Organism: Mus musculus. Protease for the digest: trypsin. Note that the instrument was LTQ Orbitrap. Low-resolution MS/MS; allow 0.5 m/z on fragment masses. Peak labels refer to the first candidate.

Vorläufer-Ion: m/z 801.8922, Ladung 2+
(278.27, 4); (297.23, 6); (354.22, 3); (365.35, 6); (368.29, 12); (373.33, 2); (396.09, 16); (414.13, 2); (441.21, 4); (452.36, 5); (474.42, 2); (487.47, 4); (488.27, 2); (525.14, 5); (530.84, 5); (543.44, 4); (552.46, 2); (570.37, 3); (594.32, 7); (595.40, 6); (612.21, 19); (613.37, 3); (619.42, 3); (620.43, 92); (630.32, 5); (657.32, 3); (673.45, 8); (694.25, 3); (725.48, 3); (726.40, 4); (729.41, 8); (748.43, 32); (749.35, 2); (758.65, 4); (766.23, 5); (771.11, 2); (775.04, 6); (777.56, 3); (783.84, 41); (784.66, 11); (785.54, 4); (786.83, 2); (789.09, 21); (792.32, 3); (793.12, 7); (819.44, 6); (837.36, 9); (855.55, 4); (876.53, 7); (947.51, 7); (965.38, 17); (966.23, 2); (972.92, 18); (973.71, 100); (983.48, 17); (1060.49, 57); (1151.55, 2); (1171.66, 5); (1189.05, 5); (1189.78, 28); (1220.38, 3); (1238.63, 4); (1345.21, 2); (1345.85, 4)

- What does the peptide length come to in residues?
  Its length is 16 residues.

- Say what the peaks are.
  - 278.27: y2
- 365.35: y3
- 452.36: y4
- 620.43: y6
- 748.43: y7
- 819.44: y8
- 876.53: y9
- 973.71: y10
- 487.47: y10^2+
- 1060.49: y11
- 530.84: y11^2+
- 1189.78: y12
- 1345.85: y14
- 673.45: y14^2+
- 414.13: b4
- 543.44: b5
- 630.32: b6
- 855.55: b9
- 983.48: b10
- 1151.55: b12
- 1238.63: b13
- 1171.66: y12-H2O
- 297.23: b3-H2O
- 396.09: b4-H2O
- 612.21: b6-H2O
- 837.36: b9-H2O
- 965.38: b10-H2O
- 749.35: y7 M+1
- 966.23: b10-H2O M+1

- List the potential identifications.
  EQGVESPGAQPASSPR[+6.0201]
Certainty: 99%
Lower-ranked matches: none